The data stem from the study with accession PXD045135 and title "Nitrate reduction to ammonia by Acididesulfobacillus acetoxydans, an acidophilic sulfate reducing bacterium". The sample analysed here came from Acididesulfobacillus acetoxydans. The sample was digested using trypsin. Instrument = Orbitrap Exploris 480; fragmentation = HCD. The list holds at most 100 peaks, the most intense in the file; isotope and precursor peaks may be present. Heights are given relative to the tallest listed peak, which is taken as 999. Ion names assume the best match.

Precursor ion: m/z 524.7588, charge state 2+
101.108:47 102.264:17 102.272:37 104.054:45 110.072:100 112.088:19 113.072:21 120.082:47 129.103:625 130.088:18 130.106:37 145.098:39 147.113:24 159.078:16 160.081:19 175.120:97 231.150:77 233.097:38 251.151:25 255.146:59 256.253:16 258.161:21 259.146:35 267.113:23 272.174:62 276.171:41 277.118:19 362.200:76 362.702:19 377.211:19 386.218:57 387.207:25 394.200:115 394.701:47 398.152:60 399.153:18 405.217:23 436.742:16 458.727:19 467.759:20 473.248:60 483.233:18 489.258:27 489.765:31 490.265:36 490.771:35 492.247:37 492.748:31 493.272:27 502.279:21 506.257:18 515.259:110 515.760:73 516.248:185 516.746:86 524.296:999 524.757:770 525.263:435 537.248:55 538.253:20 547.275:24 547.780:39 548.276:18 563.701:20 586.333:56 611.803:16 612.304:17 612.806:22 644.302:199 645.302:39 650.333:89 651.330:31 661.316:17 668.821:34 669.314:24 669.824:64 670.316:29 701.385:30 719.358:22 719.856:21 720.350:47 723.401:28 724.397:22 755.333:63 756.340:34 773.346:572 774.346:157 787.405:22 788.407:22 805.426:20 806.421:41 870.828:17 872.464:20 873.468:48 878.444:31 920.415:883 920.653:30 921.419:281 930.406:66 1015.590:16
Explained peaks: 175.120 -> y1 +R, 272.174 -> y2 +P, 386.218 -> y3 +N, 515.259 -> y4 +E, 644.302 -> y5 +E, 773.346 -> y6 +E, 920.415 -> y7 +F, 276.171 -> b2 +KF, 405.217 -> b3 +E, 255.146 -> y2-NH3, 755.333 -> y6-H2O, 258.161 -> b2-H2O, 259.146 -> b2-NH3, 387.207 -> b3-H2O, 101.108 -> a1, 516.248 -> parent-NH3^2, 524.757 -> parent^2, 277.118 -> internal FE, 112.088 -> Imm-R-NH3, 120.082 -> Imm-F, 516.746 -> parent-NH3^2 M+1, 525.263 -> parent^2 M+1, 645.302 -> y5 M+1, 756.340 -> y6-H2O M+1, 774.346 -> y6 M+1, 921.419 -> y7 M+1
Rank 1: KFEEENPR (prob. 99%)
Mods: none
Formula: C45H69N13O16
Calculated monoisotopic mass: 1047.4985 Da
Bond coverage: 7 of 7
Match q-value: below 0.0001
Protein: Phosphoserine aminotransferase (serC, A0A8S0XUR1)
Taxon: Acididesulfobacillus acetoxydans
Observed mass: 1047.503 Da
Order not fixed by the main ion series: none